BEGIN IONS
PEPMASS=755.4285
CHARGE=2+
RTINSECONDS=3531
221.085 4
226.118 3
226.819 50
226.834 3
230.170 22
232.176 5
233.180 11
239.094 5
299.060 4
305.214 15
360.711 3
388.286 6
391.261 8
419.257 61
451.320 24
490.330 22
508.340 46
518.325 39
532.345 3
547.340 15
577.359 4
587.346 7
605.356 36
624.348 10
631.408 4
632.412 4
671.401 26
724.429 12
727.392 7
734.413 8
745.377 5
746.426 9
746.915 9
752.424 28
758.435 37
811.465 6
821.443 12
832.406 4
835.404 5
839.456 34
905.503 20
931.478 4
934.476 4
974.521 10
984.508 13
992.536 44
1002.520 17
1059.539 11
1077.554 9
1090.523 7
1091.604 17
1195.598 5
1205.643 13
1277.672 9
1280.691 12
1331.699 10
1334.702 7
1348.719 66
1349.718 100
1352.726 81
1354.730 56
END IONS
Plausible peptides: {"(tmtpro)-NVSFSYGK(tmtpro)": "99%"}
Chemical formula: C57[13C]14H110N12[15N]4O19; Error: -4.0 ppm; Explained intensity: 51%; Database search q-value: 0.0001; From protein: ABC transporter, nucleotide binding/ATPase protein (ygaD, Q6MRD0); Protein positions: 341-348; Taxon: Bdellovibrio bacteriovorus; Precursor neutral mass: 1508.842 Da; Order not fixed by the main ion series: none
Fragment matches:
b1	419.257
y2	508.340
y6	992.536
b2	518.325
y4	758.435
b3	605.356
b5	839.456
b4	752.424
y3	671.401
y1	451.320
a2	490.330
y5	905.503
b6	1002.520
y7	1091.604
intact tag	305.214
b6-H2O	984.508
a4	724.429
b5-H2O	821.443
b7	1059.539
y6-H2O	974.521
precursor-NH3^2+	746.915
precursor-H2O^2+	746.426
a1	391.261
b4-H2O	734.413
b3-H2O	587.346
a5	811.465
a3	577.359

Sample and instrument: Sample from Bdellovibrio bacteriovorus HD100. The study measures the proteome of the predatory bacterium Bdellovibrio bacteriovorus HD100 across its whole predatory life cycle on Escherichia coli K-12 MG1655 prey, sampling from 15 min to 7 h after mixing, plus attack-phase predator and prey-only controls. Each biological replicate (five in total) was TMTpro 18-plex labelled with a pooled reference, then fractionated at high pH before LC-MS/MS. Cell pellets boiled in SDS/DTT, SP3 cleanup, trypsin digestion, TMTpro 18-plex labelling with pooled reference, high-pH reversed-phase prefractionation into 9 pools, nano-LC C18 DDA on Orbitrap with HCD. Recorded for this sample: strain: HD100 and K-12 MG1655; material: cell pellet; genotype: wild type; medium: Ca/HEPES buffer. Cleavage enzyme: trypsin. Instrument used: Orbitrap Fusion Lumos.